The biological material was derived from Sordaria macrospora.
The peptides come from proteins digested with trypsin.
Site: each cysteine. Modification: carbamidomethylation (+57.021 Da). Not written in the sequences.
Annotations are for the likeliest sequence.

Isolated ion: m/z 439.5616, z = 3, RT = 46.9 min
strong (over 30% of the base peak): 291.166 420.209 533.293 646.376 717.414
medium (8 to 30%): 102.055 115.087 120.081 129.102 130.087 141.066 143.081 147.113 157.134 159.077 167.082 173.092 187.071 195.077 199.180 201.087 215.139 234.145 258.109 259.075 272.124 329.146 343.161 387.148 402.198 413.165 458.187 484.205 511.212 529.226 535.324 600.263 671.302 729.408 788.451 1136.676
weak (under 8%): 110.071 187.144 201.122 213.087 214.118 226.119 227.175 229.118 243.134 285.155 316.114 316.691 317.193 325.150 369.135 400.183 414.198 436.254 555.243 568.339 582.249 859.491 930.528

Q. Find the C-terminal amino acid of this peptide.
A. K, lysine.

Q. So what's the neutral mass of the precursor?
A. The neutral mass is 1315.663 Da, from (m/z − 1.00728) × 3.

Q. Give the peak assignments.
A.
102.055	immonium E
115.087	internal-AA-CO
129.102	y_1-H2O
130.087	y_1-NH3
143.081	internal-AA
147.113	y_1
159.077	a_2
173.092	internal-AE-CO
187.071	b_2
199.180	internal-LI-CO
201.087	internal-AE
214.118	internal-AAA
215.139	internal-IE-CO
227.175	internal-LI
234.145	y_2
243.134	internal-IE
258.109	b_3
272.124	internal-AEA
285.155	internal-AAAA
291.166	y_3
316.114	internal-DAE
343.161	internal-AEAA
387.148	b_4
402.198	y_4-H2O
420.209	y_4
458.187	b_5
511.212	b_6-H2O
529.226	b_6
533.293	y_5
582.249	b_7-H2O
600.263	b_7
646.376	y_6
671.302	b_8
717.414	y_7
788.451	y_8
859.491	y_9
930.528	y_10

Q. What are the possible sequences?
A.
* ADAEAAAALIEGSK, secure

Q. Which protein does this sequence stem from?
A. HTH APSES-type domain-containing protein (SMACR_04680, A0A8S8ZTE3), residues 373 to 386.

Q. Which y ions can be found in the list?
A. y1, y2, y3, y4, y5, y6, y7, y8, y9 and y10.

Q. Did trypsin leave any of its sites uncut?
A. Missed cleavages: none.